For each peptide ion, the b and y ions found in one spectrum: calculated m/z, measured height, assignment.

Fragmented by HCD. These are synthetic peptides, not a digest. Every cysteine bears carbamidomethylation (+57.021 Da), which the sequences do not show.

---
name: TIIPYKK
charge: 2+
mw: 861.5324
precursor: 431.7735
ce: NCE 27
ions:
- [147.113, 4.00, "y1"]
- [215.139, 97.02, "b2"]
- [268.166, 3.00, "y4²⁺"]
- [275.208, 11.00, "y2"]
- [324.708, 10.00, "y5²⁺"]
- [328.223, 7.00, "b3"]
- [381.250, 1.00, "y6²⁺"]
- [438.271, 6.00, "y3"]
- [535.324, 100.00, "y4"]
- [648.408, 81.98, "y5"]
- [761.492, 2.00, "y6"]

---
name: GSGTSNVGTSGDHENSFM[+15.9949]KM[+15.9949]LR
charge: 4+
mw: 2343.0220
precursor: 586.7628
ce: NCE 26
ions:
- [145.061, 22.22, "b2"]
- [175.119, 6.67, "y1"]
- [202.082, 17.77, "b3"]
- [303.130, 15.55, "b4"]
- [390.162, 2.22, "b5"]
- [499.559, 4.44, "y12³⁺"]
- [528.570, 11.11, "y13³⁺"]
- [529.760, 4.44, "y8²⁺"]
- [562.252, 15.55, "y14³⁺"]
- [581.259, 93.31, "y15³⁺"]
- [594.281, 4.44, "y9²⁺"]
- [603.273, 6.67, "b7"]
- [614.282, 28.88, "y16³⁺"]
- [652.296, 26.66, "y17³⁺"]
- [660.295, 8.89, "b8"]
- [662.810, 4.44, "y10²⁺"]
- [681.307, 77.78, "y18³⁺"]
- [714.990, 20.00, "y19³⁺"]
- [720.324, 6.67, "y11²⁺"]
- [733.997, 53.32, "y20³⁺"]
- [748.835, 13.33, "y12²⁺"]
- [792.351, 22.22, "y13²⁺"]
- [842.875, 13.33, "y14²⁺"]
- [871.385, 100.00, "y15²⁺"]
- [920.919, 15.55, "y16²⁺"]
- [977.941, 4.44, "y17²⁺"]
- [1021.457, 4.44, "y18²⁺"]

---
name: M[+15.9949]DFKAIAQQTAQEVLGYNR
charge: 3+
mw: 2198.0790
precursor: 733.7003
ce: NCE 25
ions:
- [175.119, 6.00, "y1"]
- [263.070, 9.00, "b2"]
- [289.162, 16.00, "y2"]
- [397.199, 2.00, "b7²⁺"]
- [410.138, 6.00, "b3"]
- [452.225, 20.00, "y3"]
- [461.229, 14.00, "b8²⁺"]
- [489.754, 5.00, "y8²⁺"]
- [509.247, 100.00, "y4"]
- [525.258, 23.00, "b9²⁺"]
- [575.782, 27.00, "b10²⁺"]
- [609.270, 8.00, "b5"]
- [611.300, 9.00, "b11²⁺"]
- [622.331, 79.98, "y5"]
- [639.826, 4.00, "y11²⁺"]
- [675.330, 10.00, "b12²⁺"]
- [721.399, 52.98, "y6"]
- [722.354, 43.99, "b6"]
- [739.851, 56.01, "b13²⁺"]
- [789.385, 15.00, "b14²⁺"]
- [793.391, 21.00, "b7"]
- [831.434, 3.00, "y15²⁺"]
- [845.927, 7.00, "b15²⁺"]
- [850.442, 62.01, "y7"]
- [874.438, 5.00, "b16²⁺"]
- [921.450, 26.00, "b8"]
- [969.016, 4.00, "y17²⁺"]
- [978.500, 73.00, "y8"]
- [1049.537, 45.00, "y9"]
- [1150.556, 26.00, "b10"]
- [1221.593, 12.00, "b11"]
- [1278.644, 10.00, "y11"]

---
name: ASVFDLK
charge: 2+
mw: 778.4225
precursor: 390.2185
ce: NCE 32
ions:
- [147.113, 36.01, "y1"]
- [159.076, 28.00, "b2"]
- [260.197, 100.00, "y2"]
- [311.184, 2.00, "y5²⁺"]
- [375.224, 30.00, "y3"]
- [522.292, 66.99, "y4"]
- [621.361, 32.01, "y5"]
- [708.393, 28.00, "y6"]